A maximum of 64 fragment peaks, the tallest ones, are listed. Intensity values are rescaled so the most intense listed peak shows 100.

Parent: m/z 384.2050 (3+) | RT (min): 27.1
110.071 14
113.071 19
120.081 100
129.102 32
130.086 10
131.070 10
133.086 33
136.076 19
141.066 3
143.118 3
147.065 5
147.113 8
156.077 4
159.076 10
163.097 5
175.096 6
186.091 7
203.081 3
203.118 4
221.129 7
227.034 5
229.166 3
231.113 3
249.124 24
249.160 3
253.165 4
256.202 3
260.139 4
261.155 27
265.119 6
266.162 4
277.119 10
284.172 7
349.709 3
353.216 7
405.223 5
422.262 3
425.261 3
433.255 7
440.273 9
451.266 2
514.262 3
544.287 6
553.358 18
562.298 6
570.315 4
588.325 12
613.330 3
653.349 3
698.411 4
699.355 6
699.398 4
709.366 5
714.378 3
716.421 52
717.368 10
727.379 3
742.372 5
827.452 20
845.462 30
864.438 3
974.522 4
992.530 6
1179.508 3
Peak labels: 110.071 imm. H; 120.081 imm. F; 129.102 y1-H2O; 130.086 y1-NH3; 136.076 imm. Y; 141.066 b2-H2O; 147.113 y1; 159.076 b2; 221.129 TF-CO internal; 231.113 TF-H2O internal; 249.124 TF internal; 266.162 y2-H2O; 277.119 FE internal; 284.172 y2; 422.262 y3-H2O; 433.255 YIR internal; 440.273 y3; 553.358 y4; 562.298 EYIR internal; 570.315 YIRH internal; 699.398 y5-NH3; 716.421 y5; 827.452 y6-H2O; 845.462 y6; 974.522 y7-H2O; 992.530 y7
First choice: GTFEYIRHK
Certainty: 99%
Mods: none | Elemental formula: C53H79N15O14 | Calculated mass: 1149.5931 Da | Share of listed intensity explained: 63% | Species: Homo sapiens | Observed mass: 1149.593 Da | Residues the ladder does not order: G1-T2

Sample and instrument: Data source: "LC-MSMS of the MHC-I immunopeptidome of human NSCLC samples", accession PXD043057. Organism(s): Homo sapiens. Sample details: material: lung tumor tissue; clinical group: non-small cell lung carcinoma; extract: MHC class I immunoprecipitation (W6/32), eluted peptides. The samples were not digested with a protease. The measurements were made on orbitrap.